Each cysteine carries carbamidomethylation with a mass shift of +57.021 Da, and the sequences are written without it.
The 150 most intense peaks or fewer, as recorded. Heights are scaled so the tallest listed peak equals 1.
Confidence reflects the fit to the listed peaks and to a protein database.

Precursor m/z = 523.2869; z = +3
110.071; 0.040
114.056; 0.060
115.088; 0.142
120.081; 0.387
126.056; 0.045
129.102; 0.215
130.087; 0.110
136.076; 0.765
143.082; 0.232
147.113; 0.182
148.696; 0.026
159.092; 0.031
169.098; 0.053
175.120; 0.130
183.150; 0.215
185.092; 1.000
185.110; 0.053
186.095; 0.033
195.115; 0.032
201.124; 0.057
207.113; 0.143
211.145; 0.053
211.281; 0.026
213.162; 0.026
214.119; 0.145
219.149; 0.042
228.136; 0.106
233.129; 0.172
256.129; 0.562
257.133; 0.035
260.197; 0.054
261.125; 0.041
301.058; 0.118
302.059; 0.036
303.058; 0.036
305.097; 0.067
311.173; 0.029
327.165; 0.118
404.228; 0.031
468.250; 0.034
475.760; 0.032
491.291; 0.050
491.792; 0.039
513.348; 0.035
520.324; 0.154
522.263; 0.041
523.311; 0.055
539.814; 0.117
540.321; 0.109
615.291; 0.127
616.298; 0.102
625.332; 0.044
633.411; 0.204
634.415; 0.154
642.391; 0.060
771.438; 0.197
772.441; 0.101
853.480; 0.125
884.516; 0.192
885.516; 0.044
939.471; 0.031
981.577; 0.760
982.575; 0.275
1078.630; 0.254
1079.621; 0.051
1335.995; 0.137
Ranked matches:
#1 [+42.0106]-AAAAYPPLEERPLK, high
Molecular formula: C72H114N18O21; Calculated mass: 1566.8406 Da; Bond coverage: 12 of 13; Precursor neutral mass: 1566.839 Da; Residues the ladder does not order: R11-P12
Marked peaks: 147.113 y(1) | 260.197 y(2) | 513.348 y(4) | 642.391 y(5) | 771.438 y(6) | 884.516 y(7) | 981.577 y(8) | 491.291 y(8)++ | 1078.630 y(9) | 539.814 y(9)++ | 114.056 b(1) | 185.092 b(2) | 256.129 b(3) | 327.165 b(4) | 129.102 y(1)-H2O | 130.087 y(1)-NH3 | 228.136 a(3) | 115.088 internal-AA-CO | 143.082 internal-AA | 183.150 internal-PL-CO | 195.115 internal-PP | 211.145 internal-PL | 214.119 internal-AAA | 233.129 internal-YP-CO | 261.125 internal-YP | 625.332 internal-PLEER | 136.076 imm Y | 186.095 b(2) isotope | 257.133 b(3) isotope | 491.792 y(8)++ isotope | 540.321 y(9)++ isotope | 772.441 y(6) isotope | 885.516 y(7) isotope | 982.575 y(8) isotope

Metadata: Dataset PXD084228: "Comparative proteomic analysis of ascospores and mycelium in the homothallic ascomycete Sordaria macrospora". The biological source of the sample is Sordaria macrospora. Sample conditions: genotype: wild type; medium: SWG medium. The enzyme used for digestion was trypsin. Mass spectrometer Q Exactive HF, fragmentation HCD.